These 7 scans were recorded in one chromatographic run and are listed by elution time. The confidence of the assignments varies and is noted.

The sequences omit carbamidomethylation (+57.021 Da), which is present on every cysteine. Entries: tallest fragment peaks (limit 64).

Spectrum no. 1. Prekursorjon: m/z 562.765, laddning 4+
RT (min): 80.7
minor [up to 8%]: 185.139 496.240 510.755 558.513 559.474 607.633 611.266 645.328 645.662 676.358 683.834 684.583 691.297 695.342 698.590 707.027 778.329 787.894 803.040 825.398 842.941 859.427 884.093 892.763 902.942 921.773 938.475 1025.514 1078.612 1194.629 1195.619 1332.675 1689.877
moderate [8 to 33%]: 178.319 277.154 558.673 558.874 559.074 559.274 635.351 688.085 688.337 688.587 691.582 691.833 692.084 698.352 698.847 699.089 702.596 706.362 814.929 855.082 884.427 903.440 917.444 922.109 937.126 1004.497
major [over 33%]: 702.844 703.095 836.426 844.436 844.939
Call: not identified

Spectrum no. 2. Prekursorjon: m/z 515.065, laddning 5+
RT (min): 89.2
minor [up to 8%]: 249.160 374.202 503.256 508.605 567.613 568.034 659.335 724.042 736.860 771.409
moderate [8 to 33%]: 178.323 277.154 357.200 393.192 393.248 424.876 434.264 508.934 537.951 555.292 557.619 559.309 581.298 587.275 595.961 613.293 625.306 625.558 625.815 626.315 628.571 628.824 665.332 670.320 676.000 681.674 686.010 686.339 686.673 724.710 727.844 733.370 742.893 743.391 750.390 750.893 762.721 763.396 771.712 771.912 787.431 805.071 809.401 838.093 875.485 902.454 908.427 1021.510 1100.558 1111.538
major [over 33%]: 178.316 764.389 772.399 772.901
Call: not identified

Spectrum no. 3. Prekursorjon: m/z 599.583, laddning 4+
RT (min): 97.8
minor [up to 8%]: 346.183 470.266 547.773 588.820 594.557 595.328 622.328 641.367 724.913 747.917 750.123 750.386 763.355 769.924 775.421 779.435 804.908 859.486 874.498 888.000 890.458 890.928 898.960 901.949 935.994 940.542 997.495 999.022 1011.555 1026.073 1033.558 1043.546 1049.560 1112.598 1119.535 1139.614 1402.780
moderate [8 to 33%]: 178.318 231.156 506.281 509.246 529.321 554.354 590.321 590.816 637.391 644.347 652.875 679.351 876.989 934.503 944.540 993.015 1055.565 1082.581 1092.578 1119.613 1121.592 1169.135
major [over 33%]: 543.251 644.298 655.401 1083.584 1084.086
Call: RGDYLGATIQVIPHITDEIKR [99%]
What each peak is:
- c2, 231.156
- c3, 346.183
- y8^2, 506.281
- c4, 509.246
- z4, 529.321
- precursor-17^4, 595.328
- c5, 622.328
- z5, 644.347
- c12^2, 652.875
- c6, 679.351
- y12^2, 724.913
- c7, 750.386
- c14^2, 769.924
- z15^2, 859.486
- y7, 874.498
- c16^2, 876.989
- z16^2, 888.000
- c17^2, 934.503
- z17^2, 944.540
- c18^2, 999.022
- y8, 1011.555
- z18^2, 1026.073
- c19^2, 1055.565
- y19-18^2, 1082.581
- z19^2, 1083.584
- z19^2 13C, 1084.086
- c10, 1092.578
- c20^2, 1119.613

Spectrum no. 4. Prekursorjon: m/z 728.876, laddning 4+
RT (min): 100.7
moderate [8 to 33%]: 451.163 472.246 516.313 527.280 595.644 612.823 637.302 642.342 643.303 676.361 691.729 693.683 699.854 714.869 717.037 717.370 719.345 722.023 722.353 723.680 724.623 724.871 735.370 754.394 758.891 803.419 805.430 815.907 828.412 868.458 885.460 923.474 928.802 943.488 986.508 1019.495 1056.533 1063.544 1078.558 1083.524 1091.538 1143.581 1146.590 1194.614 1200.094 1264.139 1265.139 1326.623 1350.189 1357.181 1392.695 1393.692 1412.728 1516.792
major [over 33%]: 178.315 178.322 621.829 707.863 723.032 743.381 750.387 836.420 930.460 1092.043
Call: EAGVKEGTEINLWAMPVQRPYNPNAK [35%]
What each peak is:
- z8^2, 472.246
- y15^3, 595.644
- y11^2, 642.342
- z12^2, 699.854
- y12^2, 707.863
- z13^2, 735.370
- y13^2, 743.381
- z14^2, 828.412
- y14^2, 836.420
- z8, 943.488

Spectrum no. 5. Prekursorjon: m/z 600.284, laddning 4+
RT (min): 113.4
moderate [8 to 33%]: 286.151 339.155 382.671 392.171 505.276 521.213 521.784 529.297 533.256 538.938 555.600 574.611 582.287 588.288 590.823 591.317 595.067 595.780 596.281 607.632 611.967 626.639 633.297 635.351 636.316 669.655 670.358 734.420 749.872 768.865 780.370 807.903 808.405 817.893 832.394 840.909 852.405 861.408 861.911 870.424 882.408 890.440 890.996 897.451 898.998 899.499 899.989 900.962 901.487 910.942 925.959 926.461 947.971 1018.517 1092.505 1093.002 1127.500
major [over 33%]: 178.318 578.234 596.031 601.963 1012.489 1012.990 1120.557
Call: KDPFMLHYNFPPFSVGECGR [99%]
What each peak is:
- y6^2, 339.155
- y7^2, 382.671
- y3, 392.171
- c4, 505.276
- y4, 521.213
- b14^3, 574.611
- y5, 578.234
- c9^2, 582.287
- precursor-18^4, 595.780
- precursor-17^4, 596.031
- precursor-17^4 13C, 596.281
- b15^3, 607.632
- b16^3, 626.639
- c5, 636.316
- b17^3, 669.655
- b13^2, 817.893
- b7-17, 852.405
- b14^2, 861.408
- b14^2 13C, 861.911
- z15^2, 882.408
- b15^2, 910.942
- c16^2, 947.971
- c17^2, 1012.489
- c17^2 13C, 1012.990
- c18^2, 1092.505
- c18^2 13C, 1093.002
- z19^2, 1127.500

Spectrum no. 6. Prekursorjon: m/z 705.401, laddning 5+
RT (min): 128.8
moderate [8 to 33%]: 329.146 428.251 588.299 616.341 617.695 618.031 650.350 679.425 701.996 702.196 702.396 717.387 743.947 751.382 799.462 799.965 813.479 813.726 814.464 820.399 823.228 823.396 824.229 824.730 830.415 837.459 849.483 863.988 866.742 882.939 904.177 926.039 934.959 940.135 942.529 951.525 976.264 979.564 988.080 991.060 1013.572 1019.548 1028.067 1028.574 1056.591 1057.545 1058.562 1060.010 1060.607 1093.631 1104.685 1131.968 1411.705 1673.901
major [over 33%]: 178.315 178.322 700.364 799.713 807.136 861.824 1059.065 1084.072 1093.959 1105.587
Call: NDVLELIQYKPITEQVHERPLLVVPPQINK [90%]
What each peak is:
- b3, 329.146
- c5, 588.299
- z16^3, 617.695
- z16^3 13C, 618.031
- z12^2, 679.425
- precursor-17^5, 701.996
- precursor-17^5 13C, 702.196
- precursor-17^5 13C2, 702.396
- z13^2, 743.947
- z21^3, 807.136
- c7, 814.464
- c14^2, 837.459
- z23^3, 904.177
- z16^2, 926.039
- c8, 942.529
- z25^3, 979.564
- c26^3, 1013.572
- c17^2, 1019.548
- c18^2, 1084.072
- c28^3, 1093.959
- z10, 1104.685
- c9, 1105.587
- c29^3, 1131.968
- c14, 1673.901

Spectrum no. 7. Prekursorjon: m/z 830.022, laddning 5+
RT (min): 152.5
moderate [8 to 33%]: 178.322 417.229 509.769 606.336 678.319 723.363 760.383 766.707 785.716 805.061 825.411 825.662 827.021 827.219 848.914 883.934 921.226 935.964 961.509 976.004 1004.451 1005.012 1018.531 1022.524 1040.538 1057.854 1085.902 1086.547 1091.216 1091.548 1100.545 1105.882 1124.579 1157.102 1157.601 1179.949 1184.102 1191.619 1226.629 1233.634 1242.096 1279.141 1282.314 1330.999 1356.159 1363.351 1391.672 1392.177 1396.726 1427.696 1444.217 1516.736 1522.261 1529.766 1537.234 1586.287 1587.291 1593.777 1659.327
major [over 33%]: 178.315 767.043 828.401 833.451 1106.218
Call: DDFSQNGLHPQVRPSALPFEIEGQHLVLIDDVLM[Oxidation]SGR [60%]
What each peak is:
- c12^2, 678.319
- c16^2, 883.934
- c29^3, 1085.902
- z32^3, 1179.949
- z22^2, 1226.629
- y11, 1233.634
- c34^3, 1282.314
- b25-18^2, 1391.672
- b25-18^2 13C, 1392.177
- z25^2, 1396.726

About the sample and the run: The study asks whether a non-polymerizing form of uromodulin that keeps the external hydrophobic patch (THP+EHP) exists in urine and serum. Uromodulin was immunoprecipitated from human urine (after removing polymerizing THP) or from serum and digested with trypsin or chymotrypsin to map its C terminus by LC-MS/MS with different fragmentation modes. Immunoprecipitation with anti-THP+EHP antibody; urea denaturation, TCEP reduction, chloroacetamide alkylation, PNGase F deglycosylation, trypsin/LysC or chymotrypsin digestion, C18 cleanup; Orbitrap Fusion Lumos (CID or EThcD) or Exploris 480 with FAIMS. Sample details: organism: Homo sapiens; method: Orbitrap Fusion Lumos, trypsin digest, EThcD. Protease used: trypsin. Peptides were fragmented with EThcD.